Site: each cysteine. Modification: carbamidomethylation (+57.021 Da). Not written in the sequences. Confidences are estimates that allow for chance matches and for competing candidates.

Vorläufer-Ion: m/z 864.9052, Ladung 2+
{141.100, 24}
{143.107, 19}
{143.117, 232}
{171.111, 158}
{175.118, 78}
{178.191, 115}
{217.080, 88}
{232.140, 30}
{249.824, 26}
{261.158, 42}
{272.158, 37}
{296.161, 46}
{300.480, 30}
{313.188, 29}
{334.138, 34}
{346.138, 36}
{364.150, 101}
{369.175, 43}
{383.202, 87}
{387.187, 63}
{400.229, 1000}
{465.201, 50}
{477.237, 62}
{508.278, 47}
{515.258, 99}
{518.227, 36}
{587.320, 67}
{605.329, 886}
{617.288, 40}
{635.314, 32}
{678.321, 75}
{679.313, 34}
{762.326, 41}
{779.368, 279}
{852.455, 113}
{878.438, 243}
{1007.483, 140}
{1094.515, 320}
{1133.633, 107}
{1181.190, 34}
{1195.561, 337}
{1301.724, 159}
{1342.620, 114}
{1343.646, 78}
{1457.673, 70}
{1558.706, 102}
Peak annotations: 143.117 [a2] | 171.111 [b2] | 175.118 [y1] | 217.080 [int TD] | 232.140 [y2] | 272.158 [b3] | 346.138 [int TDF-H2O] | 364.150 [int TDF] | 369.175 [b4-H2O] | 383.202 [y4-NH3] | 387.187 [b4] | 400.229 [y4] | 465.201 [int TDFT] | 515.258 [y5] | 617.288 [b6-H2O] | 635.314 [b6] | 678.321 [y6] | 779.368 [y7] | 878.438 [y8] | 1007.483 [y9] | 1094.515 [y10] | 1195.561 [y11] | 1342.620 [y12] | 1457.673 [y13] | 1558.706 [y14]
Best hit: AVTDFTSEVTYDPAGR
Conf.: very strong
Also possible: none
PTMs: none
Calculated monoisotopic mass: 1727.8002 Da
Error: -2.5 ppm
Matched intensity: 66%
Backbone bonds with an ion: 13 of 15
Organism: Homo sapiens
Observed mass: 1727.796 Da
Order not fixed by the main ion series: A1-V2, P13-A14

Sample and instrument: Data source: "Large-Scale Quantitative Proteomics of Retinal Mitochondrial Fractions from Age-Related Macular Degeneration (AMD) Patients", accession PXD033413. This one is from Homo sapiens. Recorded for this sample: material: retinal pigment epithelium, organelle-enriched fraction; clinical group: early AMD (Minnesota Grading System stage 2). Protein cleavage by trypsin. MS/MS acquired on Orbitrap Fusion Lumos.